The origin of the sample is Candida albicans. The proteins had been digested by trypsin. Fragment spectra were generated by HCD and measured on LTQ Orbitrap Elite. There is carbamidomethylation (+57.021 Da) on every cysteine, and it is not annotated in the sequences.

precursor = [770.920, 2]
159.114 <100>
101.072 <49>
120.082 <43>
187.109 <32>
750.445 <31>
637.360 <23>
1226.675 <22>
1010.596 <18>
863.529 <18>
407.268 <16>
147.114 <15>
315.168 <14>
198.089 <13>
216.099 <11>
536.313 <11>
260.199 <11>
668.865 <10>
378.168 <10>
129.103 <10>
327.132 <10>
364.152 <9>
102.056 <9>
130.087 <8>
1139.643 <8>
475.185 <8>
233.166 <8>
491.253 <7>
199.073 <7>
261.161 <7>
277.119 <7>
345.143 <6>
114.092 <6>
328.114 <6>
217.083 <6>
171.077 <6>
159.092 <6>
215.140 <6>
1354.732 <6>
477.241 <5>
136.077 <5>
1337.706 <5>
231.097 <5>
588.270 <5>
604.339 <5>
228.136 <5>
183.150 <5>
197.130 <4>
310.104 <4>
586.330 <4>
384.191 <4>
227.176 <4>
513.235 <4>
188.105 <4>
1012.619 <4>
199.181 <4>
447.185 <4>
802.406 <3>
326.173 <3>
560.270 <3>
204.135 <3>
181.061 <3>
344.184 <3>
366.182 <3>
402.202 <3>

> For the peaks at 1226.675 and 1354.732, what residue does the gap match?
Measured gap 128.057 versus residue mass 128.059: a match to glutamine (Q).

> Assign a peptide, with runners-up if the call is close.
  SVQSEFILTEFLK | confident

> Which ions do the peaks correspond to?
147.114: y1; 260.199: y2; 407.268: y3; 536.313: y4; 637.360: y5; 750.445: y6; 863.529: y7; 1010.596: y8; 1139.643: y9; 1226.675: y10; 1354.732: y11; 187.109: b2; 315.168: b3; 402.202: b4; 129.103: y1-H2O; 130.087: y1-NH3; 1337.706: y11-NH3; 668.865: y11-H2O²⁺; 384.191: b4-H2O; 513.235: b5-H2O; 159.114: a2; 188.105: int. QS-CO; 197.130: int. LT-H2O; 198.089: int. QS-H2O; 199.073: int. SE-H2O; 199.181: int. IL-CO; 215.140: int. LT; 216.099: int. QS; 217.083: int. SE; 227.176: int. IL; 228.136: int. VQ; 231.097: int. TE; 233.166: int. FI-CO; 261.161: int. FI; 277.119: int. EF; 326.173: int. LTE-H2O; 327.132: int. QSE-H2O; 344.184: int. LTE; 345.143: int. QSE; 364.152: int. SEF; 378.168: int. TEF; 477.241: int. SEFI; 491.253: int. LTEF; 101.072: imm(Q); 102.056: imm(E); 120.082: imm(F)

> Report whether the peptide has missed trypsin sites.
There are none.

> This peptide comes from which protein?
acetyl-CoA C-acyltransferase (POT1, A0A1D8PRL6), residues 47 to 59.

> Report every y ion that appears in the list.
y1, y2, y3, y4, y5, y6, y7, y8, y9, y10 and y11.

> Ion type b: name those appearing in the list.
b2, b3 and b4.